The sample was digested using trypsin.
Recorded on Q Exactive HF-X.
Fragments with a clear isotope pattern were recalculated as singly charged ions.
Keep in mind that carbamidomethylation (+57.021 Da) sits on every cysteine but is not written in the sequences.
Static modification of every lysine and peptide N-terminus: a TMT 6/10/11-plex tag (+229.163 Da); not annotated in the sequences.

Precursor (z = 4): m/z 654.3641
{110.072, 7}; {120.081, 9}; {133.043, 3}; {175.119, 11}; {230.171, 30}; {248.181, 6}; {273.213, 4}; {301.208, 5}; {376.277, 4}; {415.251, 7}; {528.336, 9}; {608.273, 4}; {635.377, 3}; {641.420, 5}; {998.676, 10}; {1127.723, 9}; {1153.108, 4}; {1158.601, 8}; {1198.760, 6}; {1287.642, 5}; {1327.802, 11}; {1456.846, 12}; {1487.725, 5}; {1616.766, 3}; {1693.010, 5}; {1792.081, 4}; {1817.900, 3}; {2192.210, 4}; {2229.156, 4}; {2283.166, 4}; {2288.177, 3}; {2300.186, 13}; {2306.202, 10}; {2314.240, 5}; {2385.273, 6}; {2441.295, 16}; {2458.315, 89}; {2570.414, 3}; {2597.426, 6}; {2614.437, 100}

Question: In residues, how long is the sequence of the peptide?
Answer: Number of residues: 16.

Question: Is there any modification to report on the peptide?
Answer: The answer is no.

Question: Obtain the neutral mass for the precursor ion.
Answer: 2613.427 Da, i.e. (m/z − 1.00728) × 4.

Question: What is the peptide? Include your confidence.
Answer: ANLIKEAEEMCSKFTR, probability 99%

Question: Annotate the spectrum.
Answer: precursor 2614.437 | cleaved tag 230.171 | b9 1456.846 | y1 175.119 | b8 1327.802 | b5 998.676 | b3 528.336 | Imm-F 120.081 | b6 1127.723 | y7 1158.601 | b2 415.251 | b7 1198.760 | y10 1487.725 | y8 1287.642 | y15 2314.240 | b1 301.208 | b4 641.420 | a1 273.213 | b13 2192.210 | Imm-C(cam) 133.043 | y11 1616.766